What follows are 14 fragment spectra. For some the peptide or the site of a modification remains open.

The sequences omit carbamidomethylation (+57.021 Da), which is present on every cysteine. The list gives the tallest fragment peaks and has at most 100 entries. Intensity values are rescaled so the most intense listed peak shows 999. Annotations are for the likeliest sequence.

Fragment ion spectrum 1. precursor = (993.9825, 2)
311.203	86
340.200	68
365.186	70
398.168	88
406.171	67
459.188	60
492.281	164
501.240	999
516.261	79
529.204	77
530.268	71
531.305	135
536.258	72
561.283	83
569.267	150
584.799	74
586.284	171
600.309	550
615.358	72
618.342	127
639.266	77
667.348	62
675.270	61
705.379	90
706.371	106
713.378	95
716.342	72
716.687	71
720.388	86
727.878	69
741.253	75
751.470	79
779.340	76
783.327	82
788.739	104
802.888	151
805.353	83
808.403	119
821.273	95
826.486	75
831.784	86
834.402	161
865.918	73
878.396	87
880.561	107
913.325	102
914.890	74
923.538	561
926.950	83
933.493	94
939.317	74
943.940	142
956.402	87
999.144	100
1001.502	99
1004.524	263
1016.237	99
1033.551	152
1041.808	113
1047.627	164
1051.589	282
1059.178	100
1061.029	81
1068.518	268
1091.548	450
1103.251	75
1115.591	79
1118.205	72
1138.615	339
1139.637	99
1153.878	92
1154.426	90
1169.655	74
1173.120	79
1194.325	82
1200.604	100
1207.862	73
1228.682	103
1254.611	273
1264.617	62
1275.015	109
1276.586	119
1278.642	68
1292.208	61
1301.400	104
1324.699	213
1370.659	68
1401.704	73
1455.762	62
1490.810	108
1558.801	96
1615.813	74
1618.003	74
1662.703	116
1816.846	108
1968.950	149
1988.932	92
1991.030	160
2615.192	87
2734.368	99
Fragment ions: 531.305 = y4; 618.342 = y5; 705.379 = y6; 834.402 = y7; 1004.524 = y9; 1091.548 = y10; 1254.611 = y11; 1401.704 = y12; 1816.846 = y16; 586.284 = b6; 569.267 = b6-NH3; 878.396 = b8-H2O
Top hit: GLSVNDFYSGLESSGWLR
Certainty: 99%
Monoisotopic mass: 1985.9483 Da | Source protein: Phosphatidylinositol-3,5-bisphosphate 3-phosphatase MTMR6 (MTMR6, Q9Y217) | Protein positions: 292-309

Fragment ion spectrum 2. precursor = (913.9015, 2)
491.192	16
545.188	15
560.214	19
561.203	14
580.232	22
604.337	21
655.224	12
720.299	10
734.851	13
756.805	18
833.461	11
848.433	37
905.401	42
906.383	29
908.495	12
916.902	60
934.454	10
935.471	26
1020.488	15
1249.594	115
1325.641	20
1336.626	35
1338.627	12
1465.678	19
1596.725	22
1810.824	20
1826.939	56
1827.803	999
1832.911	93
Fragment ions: 604.337 = y5; 934.454 = y8; 1249.594 = y11; 1336.626 = y12; 491.192 = b5; 560.214 = b6-H2O; 561.203 = b6-NH3; 905.401 = precursor-NH3++
Top hit: SGSMQSPMSSQDTSQLR
Certainty: 90%
Monoisotopic mass: 1825.7935 Da | Source protein: von Willebrand factor A domain-containing protein 5A (VWA5A, O00534) | Protein positions: 289-305

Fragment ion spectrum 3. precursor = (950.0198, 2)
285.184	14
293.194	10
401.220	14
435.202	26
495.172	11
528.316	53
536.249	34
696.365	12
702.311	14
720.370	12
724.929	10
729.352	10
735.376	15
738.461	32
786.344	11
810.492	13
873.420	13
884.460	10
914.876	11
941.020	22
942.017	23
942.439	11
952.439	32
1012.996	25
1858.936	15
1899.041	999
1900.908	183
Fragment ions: 435.202 = y4; 536.249 = y5; 720.370 = y7; 528.316 = b5; 738.461 = b7; 941.020 = precursor-H2O++; 1899.041 = precursor
Top hit: KGDVKPLAEQIAITAGCK
Certainty: 90%
Monoisotopic mass: 1898.0295 Da | Source protein: Liver carboxylesterase 1 (CES1, P23141) | Protein positions: 258-275

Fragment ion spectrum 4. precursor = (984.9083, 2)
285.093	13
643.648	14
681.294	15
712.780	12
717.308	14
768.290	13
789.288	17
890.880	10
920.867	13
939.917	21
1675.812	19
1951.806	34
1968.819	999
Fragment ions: 717.308 = y5; 789.288 = b7; 890.880 = y14-NH3++; 1968.819 = precursor
Top hit: NGECVNDRGSYHCICK
Certainty: 60%

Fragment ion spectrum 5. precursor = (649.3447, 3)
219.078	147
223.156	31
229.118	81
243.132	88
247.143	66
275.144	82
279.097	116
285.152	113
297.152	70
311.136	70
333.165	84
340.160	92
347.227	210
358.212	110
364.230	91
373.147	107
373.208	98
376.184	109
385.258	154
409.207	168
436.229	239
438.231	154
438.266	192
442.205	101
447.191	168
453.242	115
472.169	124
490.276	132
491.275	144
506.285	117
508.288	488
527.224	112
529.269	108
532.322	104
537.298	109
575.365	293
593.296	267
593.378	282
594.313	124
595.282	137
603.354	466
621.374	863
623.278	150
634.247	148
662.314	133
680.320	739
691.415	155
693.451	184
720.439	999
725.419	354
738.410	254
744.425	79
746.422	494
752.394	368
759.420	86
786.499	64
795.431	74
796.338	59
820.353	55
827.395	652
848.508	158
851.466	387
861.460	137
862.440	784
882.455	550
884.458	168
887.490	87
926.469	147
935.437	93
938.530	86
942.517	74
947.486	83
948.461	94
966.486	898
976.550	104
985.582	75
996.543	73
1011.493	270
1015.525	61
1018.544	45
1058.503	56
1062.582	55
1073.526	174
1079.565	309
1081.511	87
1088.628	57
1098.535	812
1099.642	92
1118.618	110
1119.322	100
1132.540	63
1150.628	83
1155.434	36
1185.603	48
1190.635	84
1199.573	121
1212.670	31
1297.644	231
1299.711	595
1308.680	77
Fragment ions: 347.227 = y3; 738.410 = y6; 882.455 = y8; 1011.493 = y9; 1098.535 = y10; 364.230 = b3; 508.288 = b5; 621.374 = b6; 720.439 = b7; 848.508 = b8; 1081.511 = y10-NH3; 490.276 = b5-H2O; 603.354 = b6-H2O; 1190.635 = b12-H2O; 223.156 = a2; 593.378 = a6
Top hit: HILGSIVQSEGSYVESLK
Certainty: 99%
Monoisotopic mass: 1945.0157 Da | Source protein: Rho guanine nucleotide exchange factor 10-like protein (ARHGEF10L, Q9HCE6) | Protein positions: 319-336

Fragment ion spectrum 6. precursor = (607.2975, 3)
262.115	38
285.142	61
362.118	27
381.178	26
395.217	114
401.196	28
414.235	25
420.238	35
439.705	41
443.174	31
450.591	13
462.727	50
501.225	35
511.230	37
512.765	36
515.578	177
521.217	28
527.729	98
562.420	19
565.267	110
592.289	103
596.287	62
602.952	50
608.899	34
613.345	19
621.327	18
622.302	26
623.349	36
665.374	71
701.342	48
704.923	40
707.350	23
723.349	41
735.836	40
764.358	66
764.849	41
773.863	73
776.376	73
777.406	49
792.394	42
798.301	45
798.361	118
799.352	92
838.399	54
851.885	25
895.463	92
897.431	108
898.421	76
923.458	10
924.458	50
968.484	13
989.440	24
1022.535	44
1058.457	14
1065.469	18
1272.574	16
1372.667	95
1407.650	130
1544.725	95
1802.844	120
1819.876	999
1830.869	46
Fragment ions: 798.361 = y6; 897.431 = y7; 1407.650 = y11; 1544.725 = y12; 515.578 = y12+++; 776.376 = b6; 923.458 = b7; 1022.535 = b8; 764.358 = y12-NH3++; 395.217 = b3-H2O; 622.302 = b5-NH3; 1819.876 = precursor
Top hit: KFHPEHFVCAFCLK
Certainty: 90%
Monoisotopic mass: 1818.8698 Da | Source protein: Paxillin (PXN, P49023) | Protein positions: 553-566

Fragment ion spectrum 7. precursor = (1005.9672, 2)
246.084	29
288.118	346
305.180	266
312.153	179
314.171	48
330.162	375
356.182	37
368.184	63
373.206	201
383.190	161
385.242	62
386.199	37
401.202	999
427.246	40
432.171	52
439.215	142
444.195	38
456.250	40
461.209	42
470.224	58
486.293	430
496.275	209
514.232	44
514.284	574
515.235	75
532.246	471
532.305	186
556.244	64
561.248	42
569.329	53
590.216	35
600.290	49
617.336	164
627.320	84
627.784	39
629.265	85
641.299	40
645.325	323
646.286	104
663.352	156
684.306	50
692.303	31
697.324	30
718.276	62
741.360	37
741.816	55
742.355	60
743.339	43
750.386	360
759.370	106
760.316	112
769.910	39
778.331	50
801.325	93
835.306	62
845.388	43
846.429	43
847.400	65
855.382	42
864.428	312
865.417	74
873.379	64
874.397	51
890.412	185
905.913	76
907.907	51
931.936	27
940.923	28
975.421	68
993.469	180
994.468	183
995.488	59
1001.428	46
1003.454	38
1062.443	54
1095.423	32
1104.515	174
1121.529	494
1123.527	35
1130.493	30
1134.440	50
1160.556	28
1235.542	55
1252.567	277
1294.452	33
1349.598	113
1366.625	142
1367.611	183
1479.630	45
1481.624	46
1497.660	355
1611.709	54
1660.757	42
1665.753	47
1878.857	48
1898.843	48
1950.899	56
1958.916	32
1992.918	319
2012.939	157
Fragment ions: 305.180 = y3; 532.305 = y5; 663.352 = y6; 750.386 = y7; 864.428 = y8; 993.469 = y9; 1121.529 = y10; 1252.567 = y11; 1366.625 = y12; 1497.660 = y13; 905.913 = y16++; 330.162 = b3; 401.202 = b4; 514.284 = b5; 645.325 = b6; 759.370 = b7; 890.412 = b8; 1479.630 = b13; 846.429 = y8-H2O; 847.400 = y8-NH3; 1104.515 = y10-NH3; 1235.542 = y11-NH3; 1349.598 = y12-NH3; 940.923 = y17-NH3++; 312.153 = b3-H2O; 383.190 = b4-H2O; 496.275 = b5-H2O; 627.320 = b6-H2O; 741.360 = b7-H2O; 742.355 = b7-NH3; 873.379 = b8-NH3; 1001.428 = b9-NH3; 1130.493 = b10-NH3; 373.206 = a4; 486.293 = a5; 617.336 = a6; 288.118 = internal SEA; 314.171 = internal EAI; 994.468 = y9 13C
Top hit: ISEAIMNMQENSMQVSAK
Certainty: 99%
Monoisotopic mass: 2009.9220 Da | Source protein: Glypican-6 (GPC6, Q9Y625) | Protein positions: 319-336

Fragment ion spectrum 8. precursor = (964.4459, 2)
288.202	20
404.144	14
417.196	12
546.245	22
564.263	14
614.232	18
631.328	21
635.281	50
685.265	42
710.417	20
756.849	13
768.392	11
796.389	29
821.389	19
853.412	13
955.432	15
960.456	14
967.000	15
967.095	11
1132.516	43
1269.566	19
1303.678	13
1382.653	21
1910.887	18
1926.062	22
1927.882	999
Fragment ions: 288.202 = y2; 960.456 = y8; 1132.516 = y10; 1269.566 = y11; 635.281 = y11++; 1382.653 = y12; 417.196 = b4; 546.245 = b5; 796.389 = b7; 853.412 = b8; 768.392 = a7; 955.432 = precursor-H2O++; 1927.882 = precursor
Top hit: SSLEELHGDANWGEDLR
Certainty: 90%
Monoisotopic mass: 1926.8708 Da | Source protein: SUN domain-containing protein 2 (SUN2, Q9UH99) | Protein positions: 84-100

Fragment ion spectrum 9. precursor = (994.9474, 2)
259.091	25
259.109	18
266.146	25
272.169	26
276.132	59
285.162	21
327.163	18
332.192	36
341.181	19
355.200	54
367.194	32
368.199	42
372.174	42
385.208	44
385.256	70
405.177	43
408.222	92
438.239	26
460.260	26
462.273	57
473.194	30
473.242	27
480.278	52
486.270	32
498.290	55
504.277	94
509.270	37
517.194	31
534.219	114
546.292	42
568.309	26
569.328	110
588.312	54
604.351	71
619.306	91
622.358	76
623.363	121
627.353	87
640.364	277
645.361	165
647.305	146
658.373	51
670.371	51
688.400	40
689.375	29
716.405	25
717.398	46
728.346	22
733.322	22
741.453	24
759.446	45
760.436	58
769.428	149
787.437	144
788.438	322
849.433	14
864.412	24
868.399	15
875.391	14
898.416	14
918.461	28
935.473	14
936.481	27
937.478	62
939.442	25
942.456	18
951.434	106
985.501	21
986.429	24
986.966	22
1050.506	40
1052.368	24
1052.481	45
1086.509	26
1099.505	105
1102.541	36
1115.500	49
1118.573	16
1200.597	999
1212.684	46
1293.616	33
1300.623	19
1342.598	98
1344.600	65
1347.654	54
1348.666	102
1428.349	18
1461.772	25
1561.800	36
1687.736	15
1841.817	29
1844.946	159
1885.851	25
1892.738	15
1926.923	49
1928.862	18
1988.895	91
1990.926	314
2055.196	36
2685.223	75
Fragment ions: 864.412 = y8; 951.434 = y9; 1342.598 = y12; 728.346 = y13++; 1841.817 = y16; 276.132 = b2; 405.177 = b3; 534.219 = b4; 647.305 = b5; 875.391 = b7; 473.194 = y4-NH3; 733.322 = y7-H2O; 259.109 = b2-NH3; 517.194 = b4-NH3; 619.306 = a5; 986.429 = precursor-NH3++; 1988.895 = precursor
Top hit: FQEELPMYSLSSSDEAR
Certainty: 90%
Monoisotopic mass: 1987.8833 Da | Source protein: Ubiquitin-conjugating enzyme E2 variant 3 (UEVLD, Q8IX04) | Protein positions: 135-151

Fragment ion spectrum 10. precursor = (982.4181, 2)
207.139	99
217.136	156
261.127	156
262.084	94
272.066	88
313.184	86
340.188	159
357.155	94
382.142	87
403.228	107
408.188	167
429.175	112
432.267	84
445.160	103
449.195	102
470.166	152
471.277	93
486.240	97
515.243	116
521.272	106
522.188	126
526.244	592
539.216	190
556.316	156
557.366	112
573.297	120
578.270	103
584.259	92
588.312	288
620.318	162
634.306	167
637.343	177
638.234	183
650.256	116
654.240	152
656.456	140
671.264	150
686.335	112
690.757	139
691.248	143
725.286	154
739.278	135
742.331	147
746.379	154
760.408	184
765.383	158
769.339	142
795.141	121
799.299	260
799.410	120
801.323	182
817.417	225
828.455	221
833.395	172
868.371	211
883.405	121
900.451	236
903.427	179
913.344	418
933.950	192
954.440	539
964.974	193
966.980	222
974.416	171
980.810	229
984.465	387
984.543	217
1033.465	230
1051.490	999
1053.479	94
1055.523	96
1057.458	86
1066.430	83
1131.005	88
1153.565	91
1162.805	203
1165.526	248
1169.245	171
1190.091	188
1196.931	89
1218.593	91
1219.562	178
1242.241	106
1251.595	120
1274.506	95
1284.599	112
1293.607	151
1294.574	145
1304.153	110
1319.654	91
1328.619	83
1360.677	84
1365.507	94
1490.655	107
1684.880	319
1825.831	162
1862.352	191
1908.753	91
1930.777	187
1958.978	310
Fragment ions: 954.440 = y8; 1051.490 = y9; 526.244 = y9++; 1165.526 = y10; 1294.574 = y11; 261.127 = b2; 539.216 = b4; 799.299 = b6; 913.344 = b7; 1033.465 = y9-H2O
Top hit: M[Oxidation]LYDMENPPADEYFGR
Certainty: 90%
Monoisotopic mass: 1962.8128 Da | Source protein: Lipoma-preferred partner (LPP, Q93052) | Protein positions: 400-415

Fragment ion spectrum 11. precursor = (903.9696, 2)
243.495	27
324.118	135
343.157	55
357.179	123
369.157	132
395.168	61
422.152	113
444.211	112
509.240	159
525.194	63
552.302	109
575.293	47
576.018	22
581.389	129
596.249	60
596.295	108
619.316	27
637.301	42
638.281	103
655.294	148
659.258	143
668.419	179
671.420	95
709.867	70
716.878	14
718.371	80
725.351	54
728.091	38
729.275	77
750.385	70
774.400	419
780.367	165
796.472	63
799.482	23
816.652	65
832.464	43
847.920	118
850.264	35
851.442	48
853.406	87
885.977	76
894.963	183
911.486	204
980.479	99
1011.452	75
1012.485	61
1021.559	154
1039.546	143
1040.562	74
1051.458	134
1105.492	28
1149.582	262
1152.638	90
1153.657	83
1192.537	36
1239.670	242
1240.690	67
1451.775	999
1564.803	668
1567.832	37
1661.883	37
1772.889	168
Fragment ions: 668.419 = y6; 796.472 = y7; 911.486 = y8; 1039.546 = y9; 1152.638 = y10; 1239.670 = y11; 1564.803 = y14; 357.179 = b3; 655.294 = b6; 1021.559 = y9-H2O; 716.878 = y13-H2O++; 774.400 = y14-NH3++; 637.301 = b6-H2O; 638.281 = b6-NH3; 750.385 = b7-H2O; 894.963 = precursor-H2O++; 444.211 = internal SLQD
Top hit: IENPNSLQDQSHALLK
Certainty: 99%
Monoisotopic mass: 1805.9272 Da | Source protein: Ankyrin-2 (ANK2, Q01484) | Protein positions: 3603-3618

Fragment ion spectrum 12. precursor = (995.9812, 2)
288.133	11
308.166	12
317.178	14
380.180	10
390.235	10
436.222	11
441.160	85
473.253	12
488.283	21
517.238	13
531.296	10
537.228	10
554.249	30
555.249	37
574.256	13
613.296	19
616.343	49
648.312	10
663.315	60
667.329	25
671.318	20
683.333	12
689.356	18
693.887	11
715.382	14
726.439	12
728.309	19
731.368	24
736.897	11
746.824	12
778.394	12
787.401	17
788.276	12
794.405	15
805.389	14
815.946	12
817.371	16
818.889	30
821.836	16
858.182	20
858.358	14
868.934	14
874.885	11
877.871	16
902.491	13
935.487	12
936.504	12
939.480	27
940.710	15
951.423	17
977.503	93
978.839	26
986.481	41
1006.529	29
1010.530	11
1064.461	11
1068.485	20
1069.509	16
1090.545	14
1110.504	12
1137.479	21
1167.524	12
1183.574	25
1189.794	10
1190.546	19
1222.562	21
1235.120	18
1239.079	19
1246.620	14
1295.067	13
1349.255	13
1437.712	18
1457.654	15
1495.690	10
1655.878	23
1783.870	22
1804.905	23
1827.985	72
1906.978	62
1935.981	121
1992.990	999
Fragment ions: 488.283 = y4; 616.343 = y5; 731.368 = y6; 939.480 = y8; 1437.712 = y12; 441.160 = b4; 554.249 = b5; 667.329 = b6; 537.228 = b5-NH3
Top hit: [Gln->pyro-Glu]-QAEELIQQEHADQAEIR
Certainty: 90%
Monoisotopic mass: 1989.9392 Da | Source protein: Interferon-induced protein with tetratricopeptide repeats 3 (IFIT3, O14879) | Protein positions: 76-92

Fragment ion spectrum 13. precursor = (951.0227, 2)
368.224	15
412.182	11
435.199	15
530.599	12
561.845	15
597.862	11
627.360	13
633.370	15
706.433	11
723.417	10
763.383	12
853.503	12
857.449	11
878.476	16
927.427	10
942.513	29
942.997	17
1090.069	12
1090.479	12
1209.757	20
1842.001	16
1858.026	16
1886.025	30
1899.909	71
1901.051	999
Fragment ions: 435.199 = y3; 763.383 = y6; 706.433 = b6; 853.503 = b7; 942.513 = precursor-NH3++; 1901.051 = precursor
Top hit: RPNKPLFTALVTQCQK
Certainty: 90%
Monoisotopic mass: 1900.0353 Da | Source protein: NAD(P)H-hydrate epimerase (NAXE, Q8NCW5) | Protein positions: 145-160

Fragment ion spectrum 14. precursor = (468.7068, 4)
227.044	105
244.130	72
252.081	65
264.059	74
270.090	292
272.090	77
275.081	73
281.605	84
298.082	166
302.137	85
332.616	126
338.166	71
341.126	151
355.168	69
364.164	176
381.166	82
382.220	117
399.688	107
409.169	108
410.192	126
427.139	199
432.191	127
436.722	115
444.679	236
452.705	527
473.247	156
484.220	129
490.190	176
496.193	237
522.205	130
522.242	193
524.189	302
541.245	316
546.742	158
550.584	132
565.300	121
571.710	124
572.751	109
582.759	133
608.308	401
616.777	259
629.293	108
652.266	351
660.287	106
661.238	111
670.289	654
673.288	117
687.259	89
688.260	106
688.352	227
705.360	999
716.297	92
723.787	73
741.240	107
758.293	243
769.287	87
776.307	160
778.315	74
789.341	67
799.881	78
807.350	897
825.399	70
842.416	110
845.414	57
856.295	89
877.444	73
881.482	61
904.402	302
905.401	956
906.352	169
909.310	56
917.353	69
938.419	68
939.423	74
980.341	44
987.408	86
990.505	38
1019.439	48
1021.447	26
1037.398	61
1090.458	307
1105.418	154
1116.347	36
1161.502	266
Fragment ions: 608.308 = y5; 705.360 = y6; 842.416 = y7; 275.081 = b2; 825.399 = y7-NH3
Top hit: NCNYHHGFHPTTVCK
Certainty: 90%
Monoisotopic mass: 1870.7992 Da | Source protein: Mothers against decapentaplegic homolog 1 (SMAD1, Q15797) | Protein positions: 359-373

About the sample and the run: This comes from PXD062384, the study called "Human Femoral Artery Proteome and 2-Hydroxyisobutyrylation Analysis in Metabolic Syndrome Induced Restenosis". In terms of species, the sample is from Homo sapiens. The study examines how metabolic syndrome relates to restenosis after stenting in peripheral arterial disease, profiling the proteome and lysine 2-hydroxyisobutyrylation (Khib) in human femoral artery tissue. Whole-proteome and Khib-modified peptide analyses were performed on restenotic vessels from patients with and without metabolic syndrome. Proteolysis: trypsin. Mass spectrometer used: timsTOF Pro. The peak lists were processed by MaxQuant, which moves fragments of known charge to their 1+ m/z.